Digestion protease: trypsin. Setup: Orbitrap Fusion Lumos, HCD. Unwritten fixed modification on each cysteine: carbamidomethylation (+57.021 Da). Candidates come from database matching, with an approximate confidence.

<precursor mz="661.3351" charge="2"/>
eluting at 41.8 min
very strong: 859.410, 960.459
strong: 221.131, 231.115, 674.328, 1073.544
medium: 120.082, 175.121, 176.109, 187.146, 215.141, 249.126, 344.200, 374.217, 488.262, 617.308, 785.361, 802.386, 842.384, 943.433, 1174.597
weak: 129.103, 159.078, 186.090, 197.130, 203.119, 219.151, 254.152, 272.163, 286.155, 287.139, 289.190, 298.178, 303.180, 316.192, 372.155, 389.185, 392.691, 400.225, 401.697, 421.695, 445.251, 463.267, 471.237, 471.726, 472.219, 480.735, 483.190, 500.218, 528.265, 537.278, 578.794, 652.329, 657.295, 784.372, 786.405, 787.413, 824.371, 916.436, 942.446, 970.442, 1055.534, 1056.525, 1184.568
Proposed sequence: FTLTGQGENAQR
Match confidence: 0.99
PTMs: none; Calculated mass: 1320.6422 Da; Mass error: +10.1 ppm; Explained intensity: 92%; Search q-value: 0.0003
Annotation: 120.08 [Imm-F], 159.08 [TG internal], 175.12 [y1], 186.09 [GQ internal], 187.15 [TL-CO internal], 197.13 [TL-H2O internal], 215.14 [TL internal], 221.13 [a2], 231.12 [b2-H2O], 249.13 [b2], 254.15 [LTG-H2O internal], 272.16 [LTG internal], 286.16 [y2-NH3], 287.14 [TGQ internal], 298.18 [TLT-H2O internal], 303.18 [y2], 316.19 [TLT internal], 344.20 [b3-H2O], 372.16 [GQGE internal], 374.22 [y3], 392.69 [y7-H2O^2], 400.23 [LTGQ internal], 401.70 [y7^2], 421.70 [y8-NH3^2], 445.25 [b4-H2O], 471.24 [y4-NH3], 471.73 [y9-H2O^2], 472.22 [y9-NH3^2], 480.74 [y9^2], 488.26 [y4], 528.27 [y10-H2O^2], 537.28 [y10^2], 578.79 [y11-H2O^2], 617.31 [y5], 652.33 [prec-H2O^2], 674.33 [y6], 784.37 [y7-H2O], 785.36 [y7-NH3], 802.39 [y7], 842.38 [y8-NH3], 859.41 [y8], 942.45 [y9-H2O], 943.43 [y9-NH3], 960.46 [y9], 1055.53 [y10-H2O], 1056.53 [y10-NH3], 1073.54 [y10], 1174.60 [y11]